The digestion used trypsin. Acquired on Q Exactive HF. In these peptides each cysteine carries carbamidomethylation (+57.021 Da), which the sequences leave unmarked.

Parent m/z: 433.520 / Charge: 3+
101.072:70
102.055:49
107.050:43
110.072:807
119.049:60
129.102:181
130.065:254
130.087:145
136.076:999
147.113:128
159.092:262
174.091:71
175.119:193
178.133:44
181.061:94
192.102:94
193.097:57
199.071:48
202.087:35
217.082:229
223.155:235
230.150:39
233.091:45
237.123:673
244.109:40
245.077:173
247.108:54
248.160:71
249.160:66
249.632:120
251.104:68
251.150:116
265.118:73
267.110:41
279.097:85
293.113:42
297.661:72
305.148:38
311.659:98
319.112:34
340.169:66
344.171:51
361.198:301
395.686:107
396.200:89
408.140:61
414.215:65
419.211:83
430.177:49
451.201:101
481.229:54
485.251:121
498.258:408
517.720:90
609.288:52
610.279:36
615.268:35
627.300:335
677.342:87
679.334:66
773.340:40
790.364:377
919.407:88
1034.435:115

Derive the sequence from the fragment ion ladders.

With a charge of 3+, the precursor at m/z 433.520 amounts to 1297.538 Da as a neutral molecule.

Reading from the C-terminal end, the y series starts at water plus a proton (19.018):
y1 175.119: +156.101 = R
y2 361.198: +186.079 = W
y3 498.258: +137.060 = H
y4 627.300: +129.042 = E
y5 790.364: +163.064 = Y
y6 919.407: +129.043 = E
y7 1034.435: +115.028 = D
MH+ - last y ion: 264.11 = a mass that would fit T + Y

Combined: [264.11 Da]DEYEHWR. These steps give only the mass of each gap.

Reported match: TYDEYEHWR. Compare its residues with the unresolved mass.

Gap 264.11 -> TY (264.111)
Its calculated mass is 1297.536 Da, and the precursor gives 1297.538.

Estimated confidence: very high, 99%
Ions assigned:
  102.055 imm E
  110.072 imm H
  136.076 imm Y
  159.092 imm W
  175.119 y1
  217.082 int. DE-CO
  237.123 a2
  245.077 int. DE
  247.108 b2-H2O
  249.632 y3^2
  251.104 int. YD-CO
  265.118 b2
  267.110 int. EH
  279.097 int. YD
  293.113 int. EY
  305.148 y4-H2O^2
  344.171 y2-NH3
  361.198 y2
  395.686 y5^2
  408.140 int. YDE
  451.201 y6-H2O^2
  481.229 y3-NH3
  498.258 y3
  517.720 y7^2
  609.288 y4-H2O
  610.279 y4-NH3
  627.300 y4
  773.340 y5-NH3
  790.364 y5
  919.407 y6
  1034.435 y7
Probably mixed in: HIYAHGWWTK [z=3] - y1 147.113, y2 248.160, b2 251.150, b3 414.215, b4 485.251, y5 677.342, b6 679.334